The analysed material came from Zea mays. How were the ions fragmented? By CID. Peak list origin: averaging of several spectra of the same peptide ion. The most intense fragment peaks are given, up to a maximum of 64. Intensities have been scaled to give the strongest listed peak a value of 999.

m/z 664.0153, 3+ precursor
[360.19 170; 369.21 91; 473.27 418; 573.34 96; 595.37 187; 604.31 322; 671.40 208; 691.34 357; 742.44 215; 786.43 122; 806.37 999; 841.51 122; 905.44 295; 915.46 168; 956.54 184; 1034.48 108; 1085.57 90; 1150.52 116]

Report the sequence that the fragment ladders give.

With a charge of 3+, the precursor at m/z 664.0153 amounts to 1989.024 Da as a neutral molecule.

y series, C-terminal end first, starting from the mass of water plus a proton (19.018):
y(n) 360.19: +341.17 = a stretch that the mass alone does not identify
y(n) 473.27: +113.08 = L/I
y(n) 604.31: +131.04 = M
y(n) 691.34: +87.03 = S
y(n) 806.37: +115.03 = D
y(n) 905.44: +99.07 = V
y(n) 1034.48: +129.04 = E
The last y ion falls 955.55 short of MH+, which corresponds to a stretch that the mass alone does not identify

b ladder (N-terminus first), start = proton (1.007):
b(n) 369.21: +368.20 = a stretch that the mass alone does not identify
b(n) 595.37: +226.16 = possibly L/I + L/I
b(n) 742.44: +147.07 = F
b(n) 841.51: +99.07 = V
b(n) 956.54: +115.03 = D
b(n) 1085.57: +129.03 = E

From these steps alone: <368.20><226.16>FVDEVDSML<341.17>. Any L could be I.

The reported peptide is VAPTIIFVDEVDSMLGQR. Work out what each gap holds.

368.20: VAPT, 368.206 by calculation
226.16: II, 226.168 by calculation
341.17: GQR, 341.181 by calculation
Its calculated mass is 1989.024 Da, and the precursor gives 1989.024.

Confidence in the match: near certain
Identified fragments:
y7	806.37
y4	473.27
y6	691.34
y5	604.31
y8	905.44
b7	742.44
PTIIFV internal	671.40
b6	595.37
b9	956.54
y3	360.19
b8	841.51
y9	1034.48
b4	369.21
b10	1085.57